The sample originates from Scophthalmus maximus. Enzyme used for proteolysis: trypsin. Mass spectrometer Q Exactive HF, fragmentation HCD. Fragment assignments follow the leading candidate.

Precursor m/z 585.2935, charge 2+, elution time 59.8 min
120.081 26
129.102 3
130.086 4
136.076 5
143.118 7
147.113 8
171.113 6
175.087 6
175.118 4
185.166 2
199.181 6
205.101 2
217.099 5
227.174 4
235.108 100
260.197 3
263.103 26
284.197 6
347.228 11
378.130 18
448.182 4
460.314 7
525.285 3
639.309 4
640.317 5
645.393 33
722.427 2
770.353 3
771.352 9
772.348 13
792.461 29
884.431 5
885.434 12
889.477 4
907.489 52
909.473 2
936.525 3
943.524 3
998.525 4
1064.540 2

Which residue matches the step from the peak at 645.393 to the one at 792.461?
gap=147.068; residue=phenylalanine (F); residue mass=147.068

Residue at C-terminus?
Lysine, symbol K.

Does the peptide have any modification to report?
Modifications to report: none.

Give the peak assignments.
ion	m/z
a2	235.108
y8	907.489
y6	645.393
y7	792.461
b2	263.103
imm. F	120.081
b3	378.130
y3	347.228
y1	147.113
y4	460.314
y8-H2O	889.477
DFGQ internal	448.182
y1-NH3	130.086
y2	260.197
y1-H2O	129.102

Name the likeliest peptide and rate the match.
DFDFGQLSLK (very strong, 99%)

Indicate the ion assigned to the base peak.
m/z: 235.108 | Ion: a2 | Description: the first 2 residues (DF), charge 1+, minus CO